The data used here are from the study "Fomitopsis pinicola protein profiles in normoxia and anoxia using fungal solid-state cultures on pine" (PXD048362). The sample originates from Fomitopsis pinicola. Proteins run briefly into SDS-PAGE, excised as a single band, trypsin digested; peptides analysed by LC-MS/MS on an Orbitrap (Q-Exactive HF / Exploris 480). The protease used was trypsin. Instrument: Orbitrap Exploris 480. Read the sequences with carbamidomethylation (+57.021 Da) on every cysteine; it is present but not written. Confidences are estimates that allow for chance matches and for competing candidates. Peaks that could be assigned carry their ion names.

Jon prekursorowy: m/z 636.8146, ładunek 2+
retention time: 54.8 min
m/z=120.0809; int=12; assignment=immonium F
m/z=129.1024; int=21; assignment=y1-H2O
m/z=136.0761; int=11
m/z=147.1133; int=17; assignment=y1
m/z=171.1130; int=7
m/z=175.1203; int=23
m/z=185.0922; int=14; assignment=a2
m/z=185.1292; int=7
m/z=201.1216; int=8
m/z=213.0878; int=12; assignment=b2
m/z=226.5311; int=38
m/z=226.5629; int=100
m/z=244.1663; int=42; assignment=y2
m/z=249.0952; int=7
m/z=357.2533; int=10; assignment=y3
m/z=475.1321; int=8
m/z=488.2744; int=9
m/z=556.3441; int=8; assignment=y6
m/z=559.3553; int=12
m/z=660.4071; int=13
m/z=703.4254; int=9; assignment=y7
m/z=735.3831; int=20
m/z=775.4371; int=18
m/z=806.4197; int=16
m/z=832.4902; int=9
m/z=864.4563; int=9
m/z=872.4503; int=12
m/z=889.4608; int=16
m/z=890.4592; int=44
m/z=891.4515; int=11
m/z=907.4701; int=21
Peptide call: DPDNGAFGAALPK
Estimated confidence: very strong, 99%
Other contenders: n/a
Modified residues: none | Formula: C56H85N15O19 | Theoretical neutral mass: 1271.6146 Da | Matched intensity: 26% | Bond coverage: 6 of 12 | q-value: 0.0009 | Source protein: Heme peroxidase (FOMPIDRAFT_1052690, S8DVE2) | Location: 614-626 | Precursor neutral mass: 1271.615 Da | Residues the ladder does not order: D1-P2, D3-A6, G8-A10
Apparently also in the isolation window: RYVSATGATLDDTTGLLR [z=3] - 175.1203 y1 | 559.3553 y5 | 660.4071 y6 | 735.3831 b7 | 775.4371 y7 | 806.4197 b8 | 890.4592 y8 | 907.4701 b9